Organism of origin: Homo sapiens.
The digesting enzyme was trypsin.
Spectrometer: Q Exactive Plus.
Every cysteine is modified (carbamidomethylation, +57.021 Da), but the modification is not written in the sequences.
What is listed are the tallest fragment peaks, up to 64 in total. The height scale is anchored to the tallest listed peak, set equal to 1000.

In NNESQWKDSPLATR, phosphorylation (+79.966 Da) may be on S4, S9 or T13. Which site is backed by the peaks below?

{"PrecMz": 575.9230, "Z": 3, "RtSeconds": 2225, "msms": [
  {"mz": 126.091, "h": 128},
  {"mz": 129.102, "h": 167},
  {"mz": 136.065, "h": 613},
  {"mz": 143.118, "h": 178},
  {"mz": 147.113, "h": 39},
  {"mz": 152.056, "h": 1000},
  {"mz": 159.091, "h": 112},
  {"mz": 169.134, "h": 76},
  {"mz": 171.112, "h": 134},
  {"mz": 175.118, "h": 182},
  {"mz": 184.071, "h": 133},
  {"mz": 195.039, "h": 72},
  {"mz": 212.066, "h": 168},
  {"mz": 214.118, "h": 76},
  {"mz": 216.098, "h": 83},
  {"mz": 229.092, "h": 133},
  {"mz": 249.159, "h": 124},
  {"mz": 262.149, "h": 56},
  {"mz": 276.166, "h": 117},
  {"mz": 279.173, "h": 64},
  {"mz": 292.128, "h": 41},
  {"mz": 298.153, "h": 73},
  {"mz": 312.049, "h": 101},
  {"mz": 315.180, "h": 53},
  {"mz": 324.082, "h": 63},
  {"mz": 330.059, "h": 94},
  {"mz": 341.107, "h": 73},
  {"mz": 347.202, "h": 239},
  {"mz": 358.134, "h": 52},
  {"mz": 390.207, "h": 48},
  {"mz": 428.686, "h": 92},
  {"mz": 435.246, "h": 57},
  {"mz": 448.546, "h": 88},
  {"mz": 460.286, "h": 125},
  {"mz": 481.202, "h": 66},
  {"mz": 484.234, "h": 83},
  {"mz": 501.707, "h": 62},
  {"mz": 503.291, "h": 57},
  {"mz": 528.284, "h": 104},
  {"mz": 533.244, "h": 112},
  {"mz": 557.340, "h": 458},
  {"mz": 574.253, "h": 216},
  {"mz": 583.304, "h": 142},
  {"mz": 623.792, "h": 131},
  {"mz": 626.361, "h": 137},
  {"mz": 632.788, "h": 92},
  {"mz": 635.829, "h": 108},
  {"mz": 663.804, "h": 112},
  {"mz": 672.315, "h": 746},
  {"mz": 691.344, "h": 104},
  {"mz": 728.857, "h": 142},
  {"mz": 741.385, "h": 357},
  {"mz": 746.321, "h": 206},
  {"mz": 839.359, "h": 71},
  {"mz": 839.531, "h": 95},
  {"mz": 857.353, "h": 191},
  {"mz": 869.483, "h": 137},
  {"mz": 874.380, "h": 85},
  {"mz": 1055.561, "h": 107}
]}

Take y3 at 347.202, y4 at 460.286 and y5 at 557.340: this evidence fits S9 and not T13. Modification at S9 explains y8(2+) at 484.234 and y7 at 839.359; modification at S4 does not. Site assignment: S9 (NNESQWKDS[Phospho]PLATR).

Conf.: secure
What each peak is: y5 at 557.340, y7-H3PO4 at 741.385, y3 at 347.202, y1 at 175.118, b2-NH3 at 212.066, y8-H3PO4 at 869.483, y6-H3PO4 at 626.361, b2 at 229.092, y4 at 460.286, y2 at 276.166, W immonium at 159.091, y11-H3PO4(2+) at 635.829, y9-H3PO4 at 1055.561, y9-H3PO4(2+) at 528.284, y10-NH3(2+) at 632.788, y8(2+) at 484.234, b3-NH3 at 341.107, y7 at 839.359, y5(2+) at 279.173, y8-H3PO4(2+) at 435.246, b3 at 358.134